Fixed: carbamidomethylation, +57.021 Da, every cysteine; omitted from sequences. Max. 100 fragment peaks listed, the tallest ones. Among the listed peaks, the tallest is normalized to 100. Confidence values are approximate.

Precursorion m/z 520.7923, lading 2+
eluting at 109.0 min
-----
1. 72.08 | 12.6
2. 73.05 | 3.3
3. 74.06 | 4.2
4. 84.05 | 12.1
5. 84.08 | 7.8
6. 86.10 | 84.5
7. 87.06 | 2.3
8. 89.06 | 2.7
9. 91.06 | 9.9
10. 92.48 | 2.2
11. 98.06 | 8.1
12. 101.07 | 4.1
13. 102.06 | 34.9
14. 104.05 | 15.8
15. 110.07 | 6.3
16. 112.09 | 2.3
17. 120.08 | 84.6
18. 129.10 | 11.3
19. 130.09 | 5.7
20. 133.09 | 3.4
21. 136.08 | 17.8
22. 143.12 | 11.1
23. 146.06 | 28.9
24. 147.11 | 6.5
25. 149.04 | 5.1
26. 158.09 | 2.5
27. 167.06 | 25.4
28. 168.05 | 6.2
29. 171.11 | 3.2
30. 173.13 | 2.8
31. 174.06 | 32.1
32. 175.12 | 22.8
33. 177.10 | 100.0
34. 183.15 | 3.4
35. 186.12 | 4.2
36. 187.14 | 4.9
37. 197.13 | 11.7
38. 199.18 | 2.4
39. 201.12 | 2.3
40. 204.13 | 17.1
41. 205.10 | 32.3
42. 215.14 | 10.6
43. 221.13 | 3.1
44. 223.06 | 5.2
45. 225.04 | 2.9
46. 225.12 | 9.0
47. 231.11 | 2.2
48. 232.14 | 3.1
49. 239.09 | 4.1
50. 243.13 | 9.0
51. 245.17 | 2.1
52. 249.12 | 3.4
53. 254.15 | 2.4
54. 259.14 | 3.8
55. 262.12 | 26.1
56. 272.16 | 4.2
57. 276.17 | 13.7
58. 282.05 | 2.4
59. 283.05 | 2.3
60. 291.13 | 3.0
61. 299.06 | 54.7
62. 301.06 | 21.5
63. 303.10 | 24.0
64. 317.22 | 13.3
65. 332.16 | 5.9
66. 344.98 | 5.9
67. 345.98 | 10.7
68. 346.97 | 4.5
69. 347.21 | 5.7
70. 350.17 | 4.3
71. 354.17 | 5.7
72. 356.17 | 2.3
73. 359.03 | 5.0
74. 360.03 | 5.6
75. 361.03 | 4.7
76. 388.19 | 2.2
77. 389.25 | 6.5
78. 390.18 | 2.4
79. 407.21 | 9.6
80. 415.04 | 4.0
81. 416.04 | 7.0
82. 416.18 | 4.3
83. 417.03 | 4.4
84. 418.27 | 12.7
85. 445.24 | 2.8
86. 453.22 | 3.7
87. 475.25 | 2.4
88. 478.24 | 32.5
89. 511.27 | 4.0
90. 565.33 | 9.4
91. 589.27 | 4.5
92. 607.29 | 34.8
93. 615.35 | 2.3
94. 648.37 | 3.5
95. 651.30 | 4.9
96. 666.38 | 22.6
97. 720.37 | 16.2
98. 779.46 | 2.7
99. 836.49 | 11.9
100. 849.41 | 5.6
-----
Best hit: GFGLTFTLGK - 99%
PTMs: none
Calculated monoisotopic mass: 1039.5702 Da
Mass error: -0.2 ppm
Backbone bonds with an ion: 8 of 9
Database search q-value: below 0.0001
Measured neutral mass: 1039.570 Da
Order not fixed by the main ion series: G1-F2
Ion assignments: 177.10 a2+ | 120.08 immonium F | 86.10 immonium L/I | 205.10 b2+ | 262.12 b3+ | 666.38 y6+ | 204.13 y2+ | 317.22 y3+ | 418.27 y4+ | 836.49 y8+ | 129.10 y1-H2O+ | 565.33 y5+ | 84.08 immonium K-NH3 | 147.11 y1+ | 332.16 int. TFT-H2O | 130.09 y1-NH3+ | 350.17 int. TFT | 74.06 immonium T | 272.16 int. GLT | 186.12 y2-H2O+ | 648.37 y6-H2O+ | 779.46 y7+ | 254.15 int. GLT-H2O

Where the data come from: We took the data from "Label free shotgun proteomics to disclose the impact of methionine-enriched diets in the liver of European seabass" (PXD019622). This one is from Dicentrarchus labrax. Sample conditions: material: liver; time: 85 days of feeding. Peptides were generated by digestion with trypsin. Instrument used: Q Exactive.